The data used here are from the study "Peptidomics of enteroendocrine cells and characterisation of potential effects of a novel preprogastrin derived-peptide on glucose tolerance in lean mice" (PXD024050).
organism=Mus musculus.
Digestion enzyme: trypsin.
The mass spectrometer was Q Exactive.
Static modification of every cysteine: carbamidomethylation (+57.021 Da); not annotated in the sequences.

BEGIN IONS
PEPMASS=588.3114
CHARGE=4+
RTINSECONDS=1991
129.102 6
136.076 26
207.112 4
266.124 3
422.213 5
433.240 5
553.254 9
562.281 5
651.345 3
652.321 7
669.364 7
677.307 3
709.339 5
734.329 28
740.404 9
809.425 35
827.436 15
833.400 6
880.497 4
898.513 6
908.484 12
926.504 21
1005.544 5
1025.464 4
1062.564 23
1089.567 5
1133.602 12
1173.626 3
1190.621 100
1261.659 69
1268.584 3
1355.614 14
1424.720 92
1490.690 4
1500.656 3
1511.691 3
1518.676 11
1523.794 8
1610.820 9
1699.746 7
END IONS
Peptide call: VRPASSAASVYAGAGGSGSRISVSR
P(correct): 0.90
Modifications: none | Error: +0.7 ppm | Species: Mus musculus | Order not fixed by the main ion series: V1-A7, G16-R25
Fragment assignments:
- 1005.544: y(10)
- 1062.564: y(11)
- 1133.602: y(12)
- 1190.621: y(13)
- 1261.659: y(14)
- 1424.720: y(15)
- 1523.794: y(16)
- 1610.820: y(17)
- 669.364: b(7)
- 740.404: b(8)
- 827.436: b(9)
- 926.504: b(10)
- 1089.567: b(11)
- 809.425: b(9)-H2O
- 898.513: a(10)
- 136.076: imm(Y)
Apparently also in the isolation window: HQGVMVGMGQKDSYVGDEAQSK (4+, m/z 588.52): b(2) 266.124, b(4) 422.213, y(4) 433.240, b(5) 553.254, y(5) 562.281, b(6) 652.321, y(6) 677.307, y(7) 734.329, y(8) 833.400, b(10) 1025.464, b(12) 1268.584, b(13) 1355.614, y(14) 1511.691, b(14) 1518.676, y(16) 1699.746